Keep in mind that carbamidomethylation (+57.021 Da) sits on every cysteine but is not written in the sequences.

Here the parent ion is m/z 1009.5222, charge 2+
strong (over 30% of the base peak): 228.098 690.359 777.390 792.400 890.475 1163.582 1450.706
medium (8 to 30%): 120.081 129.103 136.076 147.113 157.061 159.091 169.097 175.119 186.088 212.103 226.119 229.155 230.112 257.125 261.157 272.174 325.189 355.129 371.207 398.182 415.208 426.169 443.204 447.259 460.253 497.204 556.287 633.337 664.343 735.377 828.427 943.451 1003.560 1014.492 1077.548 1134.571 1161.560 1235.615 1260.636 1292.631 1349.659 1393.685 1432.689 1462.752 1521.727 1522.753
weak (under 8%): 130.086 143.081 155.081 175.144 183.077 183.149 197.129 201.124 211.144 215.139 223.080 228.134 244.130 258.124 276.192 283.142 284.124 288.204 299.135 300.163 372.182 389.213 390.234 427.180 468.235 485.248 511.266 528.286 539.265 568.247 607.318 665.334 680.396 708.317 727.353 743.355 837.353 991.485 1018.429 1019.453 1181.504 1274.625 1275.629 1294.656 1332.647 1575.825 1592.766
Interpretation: ANAWLLNTGWVGAGFAQGGK
Confidence: very strong, 99%
Modifications: none; Calculated monoisotopic mass: 2017.0170 Da; Bond coverage: 16 of 19; Precursor neutral mass: 2017.030 Da; Order not shown by the fragments: A1-N2, W10-V11
Ion assignments:
120.081	Imm-F
129.103	y1-H2O
130.086	y1-NH3
147.113	y1
159.091	Imm-W
186.088	b2
228.134	internal-VGA
244.130	y3-NH3
257.125	b3
261.157	y3
371.207	y4-H2O
389.213	y4
415.208	a4
443.204	b4
460.253	y5
485.248	internal-NAWL
539.265	b5-NH3
556.287	b5
607.318	y6
664.343	y7
735.377	y8
792.400	y9
1077.548	y11
1134.571	y12
1235.615	y13
1349.659	y14
1462.752	y15
1575.825	y16

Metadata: Organism of origin: Sporothrix sp. Digestion was done with trypsin. Instrument used: Orbitrap Exploris 480. Fragmentation used: HCD.